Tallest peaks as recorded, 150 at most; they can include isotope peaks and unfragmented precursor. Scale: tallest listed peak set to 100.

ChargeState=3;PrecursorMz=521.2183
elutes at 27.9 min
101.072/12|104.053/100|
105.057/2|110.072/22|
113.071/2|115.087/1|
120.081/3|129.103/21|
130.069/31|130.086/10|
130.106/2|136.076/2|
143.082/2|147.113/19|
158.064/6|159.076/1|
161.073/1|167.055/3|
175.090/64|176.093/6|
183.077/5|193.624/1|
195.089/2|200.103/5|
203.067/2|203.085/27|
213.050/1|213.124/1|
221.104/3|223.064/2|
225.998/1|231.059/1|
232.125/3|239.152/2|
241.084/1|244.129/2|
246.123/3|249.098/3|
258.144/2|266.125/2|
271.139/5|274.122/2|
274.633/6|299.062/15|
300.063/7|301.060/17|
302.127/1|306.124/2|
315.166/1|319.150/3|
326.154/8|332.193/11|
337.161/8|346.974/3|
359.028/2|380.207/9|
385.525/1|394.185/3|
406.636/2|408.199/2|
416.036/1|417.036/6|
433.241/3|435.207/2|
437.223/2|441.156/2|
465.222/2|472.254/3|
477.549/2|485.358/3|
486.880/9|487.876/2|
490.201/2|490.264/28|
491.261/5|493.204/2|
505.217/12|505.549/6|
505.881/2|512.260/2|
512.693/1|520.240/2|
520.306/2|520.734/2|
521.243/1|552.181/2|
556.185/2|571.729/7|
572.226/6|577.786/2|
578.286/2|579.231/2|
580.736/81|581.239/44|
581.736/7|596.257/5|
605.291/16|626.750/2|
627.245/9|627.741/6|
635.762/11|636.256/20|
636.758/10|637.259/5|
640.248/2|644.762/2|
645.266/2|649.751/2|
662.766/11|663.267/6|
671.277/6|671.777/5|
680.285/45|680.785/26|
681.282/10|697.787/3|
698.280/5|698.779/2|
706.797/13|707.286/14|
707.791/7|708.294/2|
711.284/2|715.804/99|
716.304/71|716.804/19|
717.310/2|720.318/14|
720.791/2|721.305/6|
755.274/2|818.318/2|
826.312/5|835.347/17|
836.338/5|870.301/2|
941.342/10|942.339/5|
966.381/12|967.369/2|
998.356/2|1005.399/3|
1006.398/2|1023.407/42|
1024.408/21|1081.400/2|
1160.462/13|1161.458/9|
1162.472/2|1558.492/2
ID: MAAQHGMDDDGTGQK
Confidence in the match: very strong, 99%
Mods: none
Formula: C60H96N20O25S2
Theoretical neutral mass: 1560.6297 Da
Precursor error: +2.2 ppm
Intensity explained: 76%
Bond coverage: 13 of 14
Stretches of unproven order: G13-Q14
Peaks accounted for: {"101.072": "immonium Q", "104.053": "immonium M", "105.057": "immonium M isotope", "110.072": "immonium H", "115.087": "internal AA-CO", "129.103": "y1-H2O", "130.086": "y1-NH3", "130.106": "y1-H2O isotope", "143.082": "internal AA", "147.113": "y1", "159.076": "internal GT", "175.090": "a2", "176.093": "a2 isotope", "195.089": "internal HG", "200.103": "internal AQ", "203.085": "b2", "258.144": "y2-NH3", "266.125": "internal QH", "271.139": "internal AAQ", "274.122": "b3", "315.166": "y3-NH3", "332.193": "y3", "337.161": "internal AQH", "394.185": "internal AQHG", "408.199": "internal AAQH", "433.241": "y4", "441.156": "internal HGMD", "472.254": "y5-H2O", "490.264": "y5", "571.729": "y11-H2O(2+)", "572.226": "y11-H2O(2+) isotope", "579.231": "b6-NH3", "580.736": "y11(2+)", "581.239": "y11(2+) isotope", "581.736": "y11(2+) 2nd isotope", "596.257": "b6", "605.291": "y6", "635.762": "y12-H2O(2+)", "636.256": "y12-NH3(2+)", "636.758": "y12-NH3(2+) isotope", "637.259": "y12-NH3(2+) 2nd isotope", "644.762": "y12(2+)", "645.266": "y12(2+) isotope", "671.277": "y13-H2O(2+)", "671.777": "y13-H2O(2+) isotope", "680.285": "y13(2+)", "680.785": "y13(2+) isotope", "681.282": "y13(2+) 2nd isotope", "706.797": "y14-H2O(2+)", "707.286": "y14-NH3(2+)", "707.791": "y14-NH3(2+) isotope", "708.294": "y14-NH3(2+) 2nd isotope", "715.804": "y14(2+)", "716.304": "y14(2+) isotope", "716.804": "y14(2+) 2nd isotope", "717.310": "y14(2+) 3rd isotope", "720.318": "y7", "818.318": "y8-NH3", "835.347": "y8", "966.381": "y9", "1005.399": "y10-H2O", "1006.398": "y10-H2O isotope", "1023.407": "y10", "1024.408": "y10 isotope", "1160.462": "y11", "1161.458": "y11 isotope"}

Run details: The material is from Homo sapiens. The sample: material: colorectal tissue, microdissected cells (FFPE); clinical group: adenoma. Tandem mass spectra were obtained by HCD.